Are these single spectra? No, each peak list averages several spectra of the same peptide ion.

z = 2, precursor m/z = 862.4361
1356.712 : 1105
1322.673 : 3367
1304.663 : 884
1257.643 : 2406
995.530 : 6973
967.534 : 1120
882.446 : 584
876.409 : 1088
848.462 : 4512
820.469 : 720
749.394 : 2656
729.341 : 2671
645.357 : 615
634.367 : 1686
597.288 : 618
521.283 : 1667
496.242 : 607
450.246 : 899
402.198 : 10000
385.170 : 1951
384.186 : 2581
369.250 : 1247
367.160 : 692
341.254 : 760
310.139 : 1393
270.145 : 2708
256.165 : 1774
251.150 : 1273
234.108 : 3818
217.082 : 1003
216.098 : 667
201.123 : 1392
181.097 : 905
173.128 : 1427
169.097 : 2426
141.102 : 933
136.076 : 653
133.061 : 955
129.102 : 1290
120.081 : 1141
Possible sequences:
  HLAGAAIDVFPTEPATN | 99%
Elemental formula: C77H118N20O25; Intensity explained: 81%; Bonds covered: 10 of 16; From protein: D-3-phosphoglycerate dehydrogenase (serA, P0A9T0); Position in protein: 257-273; Protein's organism: Escherichia coli; Residues whose order the peaks leave open: H1-L2, A3-A5, P11-E13, P14-A15
Labelled peaks: 133.06 = y1, 234.11 = y2, 402.20 = y4, 729.34 = y7, 876.41 = y8, 251.15 = b2, 450.25 = b5, 521.28 = b6, 634.37 = b7, 749.39 = b8, 848.46 = b9, 995.53 = b10, 1322.67 = b13, 216.10 = y2-H2O, 217.08 = y2-NH3, 384.19 = y4-H2O, 385.17 = y4-NH3, 1304.66 = b13-H2O, 820.47 = a9, 967.53 = a10, 141.10 = internal PA-CO, 169.10 = internal PA, 256.17 = internal AAI, 270.15 = internal PAT, 496.24 = internal PTEPA, 597.29 = internal PTEPAT, 120.08 = imm(F)

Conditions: The sample was sourced from Escherichia coli. Fragmentation method: HCD.